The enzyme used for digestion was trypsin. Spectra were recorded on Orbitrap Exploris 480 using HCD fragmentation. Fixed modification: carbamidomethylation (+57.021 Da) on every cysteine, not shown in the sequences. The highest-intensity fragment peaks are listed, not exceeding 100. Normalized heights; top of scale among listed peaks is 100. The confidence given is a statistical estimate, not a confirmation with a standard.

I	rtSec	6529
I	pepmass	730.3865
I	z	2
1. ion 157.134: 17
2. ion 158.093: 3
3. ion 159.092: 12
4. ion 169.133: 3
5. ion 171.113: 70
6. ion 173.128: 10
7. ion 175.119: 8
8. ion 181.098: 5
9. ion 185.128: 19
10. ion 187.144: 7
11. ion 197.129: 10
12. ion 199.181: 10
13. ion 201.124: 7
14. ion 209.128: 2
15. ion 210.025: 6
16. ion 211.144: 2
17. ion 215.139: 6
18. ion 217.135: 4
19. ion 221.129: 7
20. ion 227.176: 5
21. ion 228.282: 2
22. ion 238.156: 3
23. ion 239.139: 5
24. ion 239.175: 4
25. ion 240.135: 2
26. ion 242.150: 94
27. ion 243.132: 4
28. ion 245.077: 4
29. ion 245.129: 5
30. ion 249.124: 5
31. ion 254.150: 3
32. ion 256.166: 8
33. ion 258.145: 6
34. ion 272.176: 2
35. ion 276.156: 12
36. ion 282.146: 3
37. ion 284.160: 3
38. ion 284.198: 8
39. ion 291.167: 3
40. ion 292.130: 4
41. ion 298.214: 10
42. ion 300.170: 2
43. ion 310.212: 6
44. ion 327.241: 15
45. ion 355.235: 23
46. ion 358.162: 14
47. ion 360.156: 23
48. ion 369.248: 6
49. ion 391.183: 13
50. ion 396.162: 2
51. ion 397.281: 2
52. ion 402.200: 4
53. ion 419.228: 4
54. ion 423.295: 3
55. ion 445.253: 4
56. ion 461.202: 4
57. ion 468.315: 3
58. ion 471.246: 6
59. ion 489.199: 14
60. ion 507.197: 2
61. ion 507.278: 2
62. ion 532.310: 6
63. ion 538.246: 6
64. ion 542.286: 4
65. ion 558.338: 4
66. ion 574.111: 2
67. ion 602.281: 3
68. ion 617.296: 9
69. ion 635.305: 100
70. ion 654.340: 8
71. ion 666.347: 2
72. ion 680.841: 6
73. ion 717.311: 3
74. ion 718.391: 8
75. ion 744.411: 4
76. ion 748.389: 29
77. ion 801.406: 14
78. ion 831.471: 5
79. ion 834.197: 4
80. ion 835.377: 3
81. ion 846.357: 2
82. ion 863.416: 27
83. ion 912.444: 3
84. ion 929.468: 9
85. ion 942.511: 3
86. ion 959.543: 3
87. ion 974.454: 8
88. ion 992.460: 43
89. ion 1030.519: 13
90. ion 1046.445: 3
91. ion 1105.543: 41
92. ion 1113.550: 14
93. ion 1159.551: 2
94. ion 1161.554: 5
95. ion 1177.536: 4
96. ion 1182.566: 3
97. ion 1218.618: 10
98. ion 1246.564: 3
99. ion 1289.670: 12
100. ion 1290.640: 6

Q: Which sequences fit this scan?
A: AVALLEDLPFDEK, probability 0.99

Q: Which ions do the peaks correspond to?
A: 635.305 is y5, 242.150 is b3, 171.113 is b2, 992.460 is y8, 1105.543 is y9, 748.389 is y6, 863.416 is y7, 355.235 is b4, 360.156 is int. PFD, 185.128 is int. AL, 157.134 is int. AL-28, 327.241 is a4, 489.199 is int. PFDE, 358.162 is int. LED, 391.183 is y3, 276.156 is y2, 1289.670 is y11, 1218.618 is y10, 298.214 is int. ALL, 199.181 is int. LL-28, 617.296 is y5-18, 284.198 is int. VAL, 974.454 is y8-18, 258.145 is y2-18, 215.139 is int. LE-28, 538.246 is y4, 471.246 is int. LLED, 227.176 is int. LL, 245.129 is int. PF, 245.077 is int. ED, 243.132 is int. LE, 217.135 is int. PF-28, 468.315 is b5, 211.144 is int. LP, 397.281 is int. VALL

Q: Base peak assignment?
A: The annotation at m/z 635.305 is y5, which stands for the last 5 residues (PFDEK), charge 1+.

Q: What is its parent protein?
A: Salivary secreted ribonuclease (732881, Q1HQB1), residues 36 to 48.

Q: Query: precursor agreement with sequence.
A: Expected m/z 730.3876; deviation -1.5 ppm.